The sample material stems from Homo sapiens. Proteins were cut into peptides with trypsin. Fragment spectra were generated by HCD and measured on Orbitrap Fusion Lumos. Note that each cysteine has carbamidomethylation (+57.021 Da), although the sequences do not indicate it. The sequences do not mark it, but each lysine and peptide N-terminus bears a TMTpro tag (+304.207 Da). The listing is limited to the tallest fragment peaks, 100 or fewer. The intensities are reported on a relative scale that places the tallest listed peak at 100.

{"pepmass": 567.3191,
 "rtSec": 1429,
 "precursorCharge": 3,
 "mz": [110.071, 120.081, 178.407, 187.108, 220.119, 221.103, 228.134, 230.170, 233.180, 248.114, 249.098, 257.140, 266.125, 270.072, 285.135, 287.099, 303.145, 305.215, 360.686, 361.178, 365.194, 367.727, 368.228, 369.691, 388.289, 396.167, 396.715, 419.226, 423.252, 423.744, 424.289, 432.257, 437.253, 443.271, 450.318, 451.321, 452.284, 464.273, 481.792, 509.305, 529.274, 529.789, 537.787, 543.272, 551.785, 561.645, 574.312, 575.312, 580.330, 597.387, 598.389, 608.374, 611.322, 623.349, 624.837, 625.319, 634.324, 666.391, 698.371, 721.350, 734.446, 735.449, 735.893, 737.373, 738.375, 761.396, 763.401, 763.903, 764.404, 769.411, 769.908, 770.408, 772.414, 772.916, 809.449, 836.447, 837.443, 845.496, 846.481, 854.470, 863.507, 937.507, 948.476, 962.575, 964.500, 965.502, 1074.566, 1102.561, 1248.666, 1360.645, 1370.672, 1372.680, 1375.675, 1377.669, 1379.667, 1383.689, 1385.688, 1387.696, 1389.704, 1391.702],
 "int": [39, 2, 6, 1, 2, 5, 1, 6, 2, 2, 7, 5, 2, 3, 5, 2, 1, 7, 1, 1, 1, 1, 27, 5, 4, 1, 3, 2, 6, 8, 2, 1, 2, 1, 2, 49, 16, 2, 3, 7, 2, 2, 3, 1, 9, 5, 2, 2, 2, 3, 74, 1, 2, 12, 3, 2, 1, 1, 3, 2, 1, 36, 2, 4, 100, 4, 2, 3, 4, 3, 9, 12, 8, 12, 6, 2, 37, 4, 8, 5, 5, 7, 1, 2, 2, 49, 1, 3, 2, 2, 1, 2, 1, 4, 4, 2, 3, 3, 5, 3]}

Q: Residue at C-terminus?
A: It is lysine (K).

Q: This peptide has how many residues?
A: Residue count: 9.

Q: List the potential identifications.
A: FGNDVQHFK
Estimated probability: 99%

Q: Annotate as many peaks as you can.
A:
y1 451.321
y2 598.389
y3 735.449
y3^2+ 368.228
y4 863.507
y4^2+ 432.257
y5 962.575
y5^2+ 481.792
y8 1248.666
y8^2+ 624.837
b1 452.284
b2 509.305
b3 623.349
b4 738.375
b5 837.443
b6 965.502
b7 1102.561
b7^2+ 551.785
b8^2+ 625.319
y4-H2O 845.496
y4-NH3 846.481
y4-NH3^2+ 423.744
b4-NH3 721.350
b6-NH3 948.476
b7-NH3^2+ 543.272
a1 424.289
a5 809.449
a6 937.507
a7 1074.566
precursor-NH3^3+ 561.645
internal VQ 228.134
internal HF-CO 257.140
internal QH 266.125
internal HF 285.135
internal GND 287.099
internal VQH 365.194
immonium H 110.071
immonium F 120.081
intact tag 305.215

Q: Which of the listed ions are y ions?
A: y1, y2, y3, y4, y5 and y8.

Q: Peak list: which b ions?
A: b1, b2, b3, b4, b5, b6, b7 and b8.

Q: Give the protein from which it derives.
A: Growth factor receptor-bound protein 2 (GRB2, P62993), residues 101 to 109.

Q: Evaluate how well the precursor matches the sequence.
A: Compared with the calculated m/z (567.3186), the error amounts to +0.9 ppm.